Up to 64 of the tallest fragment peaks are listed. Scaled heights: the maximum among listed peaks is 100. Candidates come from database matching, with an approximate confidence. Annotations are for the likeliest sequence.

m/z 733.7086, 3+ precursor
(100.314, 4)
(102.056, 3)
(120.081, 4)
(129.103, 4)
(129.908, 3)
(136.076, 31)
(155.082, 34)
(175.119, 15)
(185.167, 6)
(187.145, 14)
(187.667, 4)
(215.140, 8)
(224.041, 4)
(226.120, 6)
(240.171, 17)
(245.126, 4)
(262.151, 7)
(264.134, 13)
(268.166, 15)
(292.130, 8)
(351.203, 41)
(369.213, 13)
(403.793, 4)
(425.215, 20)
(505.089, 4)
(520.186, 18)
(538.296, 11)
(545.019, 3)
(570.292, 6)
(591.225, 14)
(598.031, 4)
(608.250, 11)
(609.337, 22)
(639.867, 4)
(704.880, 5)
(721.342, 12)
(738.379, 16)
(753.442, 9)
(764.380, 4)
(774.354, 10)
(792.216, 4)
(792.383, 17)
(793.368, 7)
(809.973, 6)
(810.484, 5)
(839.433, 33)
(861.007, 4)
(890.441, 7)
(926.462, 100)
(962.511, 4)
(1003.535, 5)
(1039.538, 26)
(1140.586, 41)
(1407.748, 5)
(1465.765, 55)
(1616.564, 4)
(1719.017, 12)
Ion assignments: 175.119 y1, 262.151 y2, 425.215 y3, 538.296 y4, 609.337 y5, 738.379 y6, 839.433 y7, 926.462 y8, 1039.538 y9, 1140.586 y10, 1407.748 y13, 292.130 b2, 608.250 b6, 721.342 b7, 792.383 b8, 245.126 y2-NH3, 520.186 b5-NH3, 591.225 b6-NH3, 774.354 b8-H2O, 264.134 a2, 764.380 a8, 155.082 internal-PG, 187.145 internal-IT-CO, 215.140 internal-IT, 226.120 internal-APG, 268.166 internal-PGI, 369.213 internal-PGIT, 102.056 imm. E, 136.076 imm. Y
Leading candidate: QYMGGAIAPGITISTEALYSR
Match probability: 99%
PTMs: none | Elemental formula: C97H155N25O31S | Error: -0.1 ppm | Backbone bonds with an ion: 14 of 20 | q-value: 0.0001 | Protein: Type III pantothenate kinase (coaX, P37564) | Taxon: Bacillus subtilis

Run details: Sample species: Bacillus subtilis subsp. subtilis str. 168. The sample: strain: 168. The digest was prepared with trypsin. The data come from Q Exactive.